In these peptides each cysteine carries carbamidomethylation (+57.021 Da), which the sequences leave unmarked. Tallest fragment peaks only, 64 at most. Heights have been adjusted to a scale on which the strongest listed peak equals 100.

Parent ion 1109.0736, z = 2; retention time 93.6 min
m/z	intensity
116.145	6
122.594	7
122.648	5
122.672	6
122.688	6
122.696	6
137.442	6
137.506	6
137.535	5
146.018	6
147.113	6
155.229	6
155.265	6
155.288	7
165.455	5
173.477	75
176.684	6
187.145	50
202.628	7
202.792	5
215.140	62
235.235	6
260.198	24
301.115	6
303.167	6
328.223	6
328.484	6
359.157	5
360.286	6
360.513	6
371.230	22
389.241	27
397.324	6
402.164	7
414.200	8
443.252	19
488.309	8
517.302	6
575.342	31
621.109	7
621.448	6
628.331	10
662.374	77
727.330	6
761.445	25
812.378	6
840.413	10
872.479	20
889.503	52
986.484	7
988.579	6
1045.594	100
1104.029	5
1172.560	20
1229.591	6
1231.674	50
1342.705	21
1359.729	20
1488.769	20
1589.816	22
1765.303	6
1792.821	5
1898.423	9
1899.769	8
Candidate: TLLDGQTEQWGVQVSSVELK
P(correct): 99%
Theoretical neutral mass: 2216.1325 Da
Intensity explained: 73%
Source protein: SPFH domain/Band 7 family protein (DVU_3355, Q725R9)
Position in protein: 139-158
Organism: Nitratidesulfovibrio vulgaris
Order not shown by the fragments: T1-L2, G5-Q6
Fragment annotation:
1045.594  y10
662.374  y6
215.140  b2
889.503  y8
187.145  a2
1231.674  y11
575.342  y5
389.241  y3
761.445  y7
260.198  y2
1589.816  y14
371.230  y3-H2O
1342.705  y12-NH3
872.479  y8-NH3
1172.560  b10
1488.769  y13
1359.729  y12
443.252  b4
840.413  b8-H2O
628.331  b6
414.200  int(LDGQ)
488.309  y4
986.484  b9
402.164  int(DGQT)
988.579  y9
1229.591  b11
147.113  y1
301.115  int(DGQ)
328.223  b3
359.157  int(QTE)

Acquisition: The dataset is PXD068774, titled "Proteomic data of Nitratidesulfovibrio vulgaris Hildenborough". Species of origin: Nitratidesulfovibrio vulgaris str. Hildenborough. Conditions of this sample: strain: Hildenborough DSM 644; material: whole cell pellet; treatment: no sulfamethoxazole; dose: 0 µM; medium: hydrogen, acetate, sulfate; time: day 31, late stationary phase; extract: tryptic digest of crude extract. Digestion of the proteins employed trypsin. MS2 spectra: HCD, acquired on Orbitrap Fusion.